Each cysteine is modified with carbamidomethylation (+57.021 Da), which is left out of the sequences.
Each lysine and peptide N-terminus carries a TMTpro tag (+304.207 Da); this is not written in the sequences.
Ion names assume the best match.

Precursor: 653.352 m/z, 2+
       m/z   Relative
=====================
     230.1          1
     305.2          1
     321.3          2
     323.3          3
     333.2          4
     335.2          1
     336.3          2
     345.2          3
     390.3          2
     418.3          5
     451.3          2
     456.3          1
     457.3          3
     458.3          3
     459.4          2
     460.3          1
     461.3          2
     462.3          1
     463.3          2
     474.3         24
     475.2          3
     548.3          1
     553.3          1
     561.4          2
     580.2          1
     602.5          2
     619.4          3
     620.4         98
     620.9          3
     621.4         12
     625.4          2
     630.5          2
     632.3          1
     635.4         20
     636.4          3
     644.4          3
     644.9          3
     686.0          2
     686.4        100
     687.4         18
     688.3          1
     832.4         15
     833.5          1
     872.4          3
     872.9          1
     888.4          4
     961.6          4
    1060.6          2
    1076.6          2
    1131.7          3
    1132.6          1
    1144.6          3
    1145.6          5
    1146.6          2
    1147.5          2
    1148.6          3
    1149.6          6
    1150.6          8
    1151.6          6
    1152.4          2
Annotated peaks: 345.2 [y3], 474.3 [y4], 686.4 [y6], 888.4 [y8], 418.3 [b1], 620.4 [b3], 832.4 [b5], 961.6 [b6], 1060.6 [b7], 1131.7 [b8], 457.3 [y4-NH3], 602.5 [b3-H2O], 644.4 [p-H2O^2], 475.2 [y4 iso1], 687.4 [y6 iso1], 833.5 [b5 iso1], 1132.6 [b8 iso1]
Best hit: LSDPDEVAR
Conf.: 0.99
PTMs: only the fixed ones
Theoretical neutral mass: 1304.6897 Da
Backbone bonds with an ion: 6 of 8
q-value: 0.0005
Taxon: Homo sapiens

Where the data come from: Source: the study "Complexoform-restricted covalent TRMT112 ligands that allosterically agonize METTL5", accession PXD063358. The sample was taken from Homo sapiens. Recorded for this sample: strain: Ramos; material: cells; extract: streptavidin enrichment of probe-labelled proteins (protein-directed ABPP); method: TMT multiplex, MS3, Orbitrap; multiplexed conditions: DMSO or competitors FWG-1A, FWG-1B, FWG-2A, FWG-2B (50 µM, 3 h) followed by alkyne probes FWG-3A, FWG-3B, FWG-4A, FWG-4B (10 µM, 1 h); fraction: 03. Proteins were proteolysed with trypsin. Fragmentation | CID. Low-resolution MS/MS; allow 0.5 m/z on fragment masses.